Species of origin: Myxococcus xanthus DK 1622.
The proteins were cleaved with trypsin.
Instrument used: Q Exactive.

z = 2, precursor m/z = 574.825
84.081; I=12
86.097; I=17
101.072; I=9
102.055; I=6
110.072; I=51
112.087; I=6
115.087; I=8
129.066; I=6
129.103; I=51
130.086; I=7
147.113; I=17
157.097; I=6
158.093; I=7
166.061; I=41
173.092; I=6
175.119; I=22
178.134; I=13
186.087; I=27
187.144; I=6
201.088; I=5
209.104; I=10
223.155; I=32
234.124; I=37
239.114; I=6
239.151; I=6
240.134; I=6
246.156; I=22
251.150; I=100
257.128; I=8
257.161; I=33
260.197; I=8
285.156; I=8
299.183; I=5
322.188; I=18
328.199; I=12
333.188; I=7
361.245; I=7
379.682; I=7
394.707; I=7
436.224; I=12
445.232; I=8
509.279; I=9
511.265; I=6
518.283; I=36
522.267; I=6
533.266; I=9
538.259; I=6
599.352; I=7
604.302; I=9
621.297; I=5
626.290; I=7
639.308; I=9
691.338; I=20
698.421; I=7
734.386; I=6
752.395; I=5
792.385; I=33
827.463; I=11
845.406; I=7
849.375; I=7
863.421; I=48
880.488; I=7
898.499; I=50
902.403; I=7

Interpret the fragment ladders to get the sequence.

Charge 2+ and m/z 574.825 put the neutral mass of the precursor at 1147.635 Da.

y ladder, starting at 19.018 for water plus a proton, read from the C-terminus:
y1 147.113: +128.095 = K
y2 260.197: +113.084 = L/I
y3 361.245: +101.048 = T
y5 599.352: +238.107 = possibly H + T (order not shown)
y6 698.421: +99.069 = V
y7 827.463: +129.042 = E
y8 898.499: +71.036 = A
The last y ion falls 250.14 short of MH+, which corresponds to possibly H + L/I (order not shown)

b ladder from the N-terminus, baseline proton = 1.007:
b2 251.150: +250.143 = possibly H + L/I (order not shown)
b3 322.188: +71.038 = A

Partial sequence: [gap 250.143]AEV[gap 238.107]TLK. Each L may be isoleucine.

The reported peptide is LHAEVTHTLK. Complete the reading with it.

Gap 250.143 -> LH (250.143)
Gap 238.107 -> TH (238.107)
The whole peptide comes to 1147.635 Da, against 1147.635 measured.

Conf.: 99%
Interpreted peaks: y1 (147.11), y2 (260.20), y3 (361.25), y5 (599.35), y6 (698.42), y7 (827.46), y8 (898.50), y9(2+) (518.28), b2 (251.15), b3 (322.19), b7(2+) (394.71), b8(2+) (445.23), y1-H2O (129.10), y1-NH3 (130.09), y8-H2O (880.49), y9-H2O(2+) (509.28), b8-H2O(2+) (436.22), a2 (223.16), int AE-CO (173.09), int AE (201.09), int HA (209.10), int TH (239.11), immonium K-NH3 (84.08), immonium L/I (86.10), immonium E (102.06), immonium H (110.07)
Apparently also in the isolation window: GAGVATSAAESAR (2+), giving b2 (129.07), y1 (175.12), b3 (186.09), y2 (246.16), b4 (285.16), y3 (333.19), y5 (533.27), y6 (604.30), y7 (691.34), y8 (792.39), y9 (863.42)